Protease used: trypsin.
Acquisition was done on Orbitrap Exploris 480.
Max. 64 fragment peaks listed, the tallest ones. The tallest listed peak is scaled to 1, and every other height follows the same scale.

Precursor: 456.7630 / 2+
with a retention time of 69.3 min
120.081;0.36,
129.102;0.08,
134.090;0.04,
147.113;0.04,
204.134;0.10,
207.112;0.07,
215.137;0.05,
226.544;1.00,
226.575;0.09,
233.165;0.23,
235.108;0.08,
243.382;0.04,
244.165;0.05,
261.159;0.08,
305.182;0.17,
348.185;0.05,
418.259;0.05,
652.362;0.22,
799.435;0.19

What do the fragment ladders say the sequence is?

Precursor record: m/z 456.7630 | charge 2+ | neutral mass 911.511 Da.

Series: y; read from: C-terminus; start: water plus a proton (19.018):
y1 147.113: +128.095 = K
y2 204.134: +57.021 = G
y3 305.182: +101.048 = T
y4 418.259: +113.077 = L/I
y6 652.362: +234.103 = a gap that could be A + Y, or F + S, or H + P
y7 799.435: +147.073 = F
MH+ exceeds the last y ion by 113.08, corresponding to L/I

b ladder as read from the N-terminus, with a proton (1.007) as the base:
b2 261.159: +260.152 = a gap that could be F + L/I
b3 348.185: +87.026 = S

Between the cleavages of b 348.185 and y 418.259, by the precursor mass: 147.08 = F

The matching sequence is IFSFLTGK, which has a calculated mass of 911.512 Da. Note that the steps do not separate L from I.

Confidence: 99%
Fragment matches: 120.081 [imm(F)] | 129.102 [y1-18] | 147.113 [y1] | 204.134 [y2] | 207.112 [FS-28 internal] | 215.137 [LT internal] | 233.165 [a2] | 235.108 [FS internal] | 261.159 [b2] | 305.182 [y3] | 348.185 [b3] | 418.259 [y4] | 652.362 [y6] | 799.435 [y7]